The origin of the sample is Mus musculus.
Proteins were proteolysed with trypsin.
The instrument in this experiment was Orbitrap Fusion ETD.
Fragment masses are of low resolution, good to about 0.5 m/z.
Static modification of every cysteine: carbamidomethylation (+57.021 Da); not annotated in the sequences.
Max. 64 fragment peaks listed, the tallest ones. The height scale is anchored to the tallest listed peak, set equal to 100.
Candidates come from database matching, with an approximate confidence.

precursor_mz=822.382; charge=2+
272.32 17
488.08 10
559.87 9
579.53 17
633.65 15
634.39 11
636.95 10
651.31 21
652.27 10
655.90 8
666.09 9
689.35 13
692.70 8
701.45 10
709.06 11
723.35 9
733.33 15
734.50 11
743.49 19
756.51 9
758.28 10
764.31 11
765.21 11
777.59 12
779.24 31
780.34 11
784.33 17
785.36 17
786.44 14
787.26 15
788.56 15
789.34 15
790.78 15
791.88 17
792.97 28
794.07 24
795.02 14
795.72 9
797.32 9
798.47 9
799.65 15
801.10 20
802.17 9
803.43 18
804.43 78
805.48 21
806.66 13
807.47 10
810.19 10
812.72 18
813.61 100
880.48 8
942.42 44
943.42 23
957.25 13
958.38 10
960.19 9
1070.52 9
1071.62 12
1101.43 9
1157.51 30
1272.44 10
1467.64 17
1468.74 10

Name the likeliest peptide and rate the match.
1) ELEDSKYQYSEPR, probability 99%

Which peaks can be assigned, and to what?
651.31: y5; 779.24: y6; 942.42: y7; 1070.52: y8; 1157.51: y9; 579.53: y9^2+; 1272.44: y10; 636.95: y10^2+; 701.45: y11^2+; 813.61: precursor-H2O^2+; 652.27: y5 M+1; 780.34: y6 M+1; 943.42: y7 M+1